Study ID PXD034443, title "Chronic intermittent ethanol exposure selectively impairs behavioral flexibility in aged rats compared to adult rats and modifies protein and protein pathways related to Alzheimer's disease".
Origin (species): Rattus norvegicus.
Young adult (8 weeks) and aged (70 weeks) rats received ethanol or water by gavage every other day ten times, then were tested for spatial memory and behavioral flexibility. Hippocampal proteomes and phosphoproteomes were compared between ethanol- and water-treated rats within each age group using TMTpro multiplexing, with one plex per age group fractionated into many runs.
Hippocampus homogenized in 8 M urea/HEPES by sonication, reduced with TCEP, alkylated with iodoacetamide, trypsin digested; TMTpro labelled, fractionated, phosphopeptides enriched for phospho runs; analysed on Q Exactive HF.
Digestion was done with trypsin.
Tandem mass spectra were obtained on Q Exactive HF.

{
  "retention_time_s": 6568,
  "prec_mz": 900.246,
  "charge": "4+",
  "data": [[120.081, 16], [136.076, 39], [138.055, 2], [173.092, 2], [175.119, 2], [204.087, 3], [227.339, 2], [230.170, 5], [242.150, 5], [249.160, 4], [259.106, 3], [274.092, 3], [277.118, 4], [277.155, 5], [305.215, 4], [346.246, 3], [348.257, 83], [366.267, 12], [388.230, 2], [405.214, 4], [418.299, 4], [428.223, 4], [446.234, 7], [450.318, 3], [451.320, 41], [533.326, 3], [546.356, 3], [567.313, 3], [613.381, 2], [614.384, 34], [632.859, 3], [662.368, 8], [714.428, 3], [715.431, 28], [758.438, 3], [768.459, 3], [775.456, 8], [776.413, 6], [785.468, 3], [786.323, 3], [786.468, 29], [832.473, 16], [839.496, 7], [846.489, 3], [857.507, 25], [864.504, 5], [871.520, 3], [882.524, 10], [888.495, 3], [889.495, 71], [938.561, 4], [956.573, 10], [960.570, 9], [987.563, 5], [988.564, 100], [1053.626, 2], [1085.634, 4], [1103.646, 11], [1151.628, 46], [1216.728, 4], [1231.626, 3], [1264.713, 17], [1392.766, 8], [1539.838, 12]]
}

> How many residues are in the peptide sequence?
It has 27 residues.

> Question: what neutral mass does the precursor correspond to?
3596.955 Da, the result of (m/z minus 1.00728) times 4.

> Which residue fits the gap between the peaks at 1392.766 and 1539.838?
A gap of 147.072 fits phenylalanine (F), residue mass 147.068.

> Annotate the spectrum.
  120.081 imm F
  136.076 imm Y
  173.092 TA internal
  242.150 LQ internal
  249.160 YL-CO internal
  259.106 FE-H2O internal
  277.118 FE internal
  277.155 YL internal
  305.215 cleaved tag
  405.214 YLQ internal
  418.299 b1
  451.320 y1
  533.326 b2
  614.384 y2
  662.368 b3
  715.431 y3
  768.459 y4-H2O
  775.456 b4
  786.468 y4
  832.473 b5
  839.496 y5-H2O
  857.507 y5
  889.495 b6
  938.561 y6-H2O
  956.573 y6
  960.570 a7
  988.564 b7
  1085.634 y7-H2O
  1103.646 y7
  1151.628 b8
  1216.728 y8
  1264.713 b9
  1392.766 b10
  1539.838 b11

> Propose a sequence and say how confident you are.
(+304.21)-LDELGGVYLQFEEGLELTALFVAATYK(+304.21) (confidence 0.99)

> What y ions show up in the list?
y1, y2, y3, y4, y5, y6, y7 and y8.

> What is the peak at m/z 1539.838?
m/z 1539.838: b11, the first 11 residues (LDELGGVYLQF), charge 1+.

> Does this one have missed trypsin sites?
There are none.

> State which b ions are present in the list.
b1, b2, b3, b4, b5, b6, b7, b8, b9, b10 and b11.